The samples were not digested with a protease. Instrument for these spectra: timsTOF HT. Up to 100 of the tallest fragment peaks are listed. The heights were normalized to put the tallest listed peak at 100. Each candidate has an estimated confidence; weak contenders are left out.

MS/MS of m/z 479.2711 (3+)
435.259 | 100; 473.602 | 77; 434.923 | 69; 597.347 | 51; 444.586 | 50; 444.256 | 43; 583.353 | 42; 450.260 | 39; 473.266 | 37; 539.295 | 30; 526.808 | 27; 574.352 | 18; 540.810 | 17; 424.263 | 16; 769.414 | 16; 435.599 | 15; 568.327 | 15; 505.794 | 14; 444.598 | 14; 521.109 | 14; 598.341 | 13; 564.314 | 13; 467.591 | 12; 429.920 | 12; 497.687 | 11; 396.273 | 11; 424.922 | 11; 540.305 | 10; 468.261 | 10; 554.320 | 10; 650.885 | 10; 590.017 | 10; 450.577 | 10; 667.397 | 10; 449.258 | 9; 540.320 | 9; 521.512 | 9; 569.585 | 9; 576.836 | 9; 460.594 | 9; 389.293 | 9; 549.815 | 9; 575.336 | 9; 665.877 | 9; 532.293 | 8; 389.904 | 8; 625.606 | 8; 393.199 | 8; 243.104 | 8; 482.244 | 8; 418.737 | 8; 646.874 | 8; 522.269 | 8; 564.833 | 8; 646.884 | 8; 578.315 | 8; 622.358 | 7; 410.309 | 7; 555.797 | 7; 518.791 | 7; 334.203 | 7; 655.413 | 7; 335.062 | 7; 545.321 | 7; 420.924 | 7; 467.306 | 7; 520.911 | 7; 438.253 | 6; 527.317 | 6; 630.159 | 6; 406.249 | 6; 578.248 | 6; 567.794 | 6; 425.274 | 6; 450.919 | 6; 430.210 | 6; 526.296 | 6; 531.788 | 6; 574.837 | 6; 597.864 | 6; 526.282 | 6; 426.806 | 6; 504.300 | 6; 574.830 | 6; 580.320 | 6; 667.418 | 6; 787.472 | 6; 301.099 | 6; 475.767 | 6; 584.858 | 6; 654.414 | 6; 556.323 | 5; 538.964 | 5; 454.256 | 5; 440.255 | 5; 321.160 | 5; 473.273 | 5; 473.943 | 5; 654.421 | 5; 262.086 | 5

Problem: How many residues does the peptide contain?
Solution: Residues: 12.

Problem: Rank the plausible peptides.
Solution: RGPLDKWRALHS (confident)

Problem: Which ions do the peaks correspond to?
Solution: b6++ = 334.203, a4+ = 396.273, b4-H2O+ = 406.249, b4+ = 424.263, int. DKW = 430.210, y7-H2O++ = 440.255, y7++ = 449.258, precursor-H2O+++ = 473.266, precursor-NH3+++ = 473.602, b5-NH3+ = 522.269, b9-NH3++ = 532.293, b5+ = 539.295, b9++ = 540.810, b10++ = 597.347, b11++ = 665.877, b6+ = 667.397, y6+ = 769.414

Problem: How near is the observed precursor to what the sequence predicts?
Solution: We calculate m/z 479.2687, so the error is +4.9 ppm.

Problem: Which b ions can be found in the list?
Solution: b4, b5, b6, b9, b10 and b11.